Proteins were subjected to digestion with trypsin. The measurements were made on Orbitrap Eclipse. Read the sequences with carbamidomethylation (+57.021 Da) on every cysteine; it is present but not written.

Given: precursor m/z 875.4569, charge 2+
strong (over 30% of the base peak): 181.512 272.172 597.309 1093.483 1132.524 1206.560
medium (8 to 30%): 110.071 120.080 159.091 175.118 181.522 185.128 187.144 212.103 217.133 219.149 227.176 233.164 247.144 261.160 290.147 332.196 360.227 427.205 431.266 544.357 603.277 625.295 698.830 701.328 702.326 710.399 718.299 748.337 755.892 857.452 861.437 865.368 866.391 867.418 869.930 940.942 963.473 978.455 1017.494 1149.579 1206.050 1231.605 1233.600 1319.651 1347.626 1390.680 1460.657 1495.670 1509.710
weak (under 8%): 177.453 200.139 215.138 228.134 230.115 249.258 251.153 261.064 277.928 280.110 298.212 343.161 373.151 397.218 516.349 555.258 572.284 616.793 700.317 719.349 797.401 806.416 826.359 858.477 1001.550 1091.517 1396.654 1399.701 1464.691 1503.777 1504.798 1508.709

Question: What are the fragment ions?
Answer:
120.080: F immonium
175.118: y1
219.149: a2
247.144: b2
272.172: y2
298.212: int LAL
360.227: b3
431.266: b4
544.357: b5
603.277: y5
718.299: y6
865.368: y7
978.455: y8
1093.483: y9
1206.560: y10
1319.651: y11
1390.680: y12
1503.777: y13

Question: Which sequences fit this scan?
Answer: FVLALLDLFDSEDPR (very high)
Probable co-eluting peptide: FPNNVEPVTNHFITQWLNDVDCFLGLHDR [z=4] - y2 290.147, y3 427.205, b5 572.284, y5 597.309, b6 701.328, y6 710.399, y8 1017.494, y9 1132.524, y12 1460.657